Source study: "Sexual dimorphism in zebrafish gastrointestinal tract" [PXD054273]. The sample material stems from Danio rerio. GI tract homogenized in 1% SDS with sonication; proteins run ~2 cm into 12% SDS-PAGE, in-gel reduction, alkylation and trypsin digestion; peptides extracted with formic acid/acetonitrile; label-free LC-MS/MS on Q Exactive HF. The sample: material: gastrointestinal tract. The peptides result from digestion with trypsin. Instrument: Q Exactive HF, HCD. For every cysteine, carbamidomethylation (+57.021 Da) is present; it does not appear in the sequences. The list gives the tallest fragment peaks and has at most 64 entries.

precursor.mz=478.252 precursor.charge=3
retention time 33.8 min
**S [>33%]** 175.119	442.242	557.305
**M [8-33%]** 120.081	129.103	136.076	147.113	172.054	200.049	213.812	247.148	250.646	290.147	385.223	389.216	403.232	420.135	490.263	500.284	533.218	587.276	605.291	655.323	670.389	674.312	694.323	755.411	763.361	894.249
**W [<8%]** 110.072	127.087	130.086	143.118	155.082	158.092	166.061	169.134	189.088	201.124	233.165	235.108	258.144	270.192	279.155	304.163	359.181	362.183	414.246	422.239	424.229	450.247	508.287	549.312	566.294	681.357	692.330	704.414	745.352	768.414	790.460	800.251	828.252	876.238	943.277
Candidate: KEEFGTALGPVER
Certainty: very strong, 99%
Elemental formula: C63H101N17O21 | Monoisotopic mass: 1431.7358 Da | Explained intensity: 36% | Protein: Aldose 1-epimerase (galm, Q6DHD6) | Neutral mass: 1431.734 Da | Residues the ladder does not order: K1-E2, E3-F4, G5-T6
Interpreted peaks:
120.081 → imm. F
158.092 → y_1-NH3
175.119 → y_1
250.646 → y_4++
258.144 → b_2
279.155 → y_5++
304.163 → y_2
385.223 → y_3-H2O
403.232 → y_3
450.247 → y_9++
500.284 → y_4
557.305 → y_5
670.389 → y_6
674.312 → b_6-H2O
692.330 → b_6
745.352 → b_7-H2O
763.361 → b_7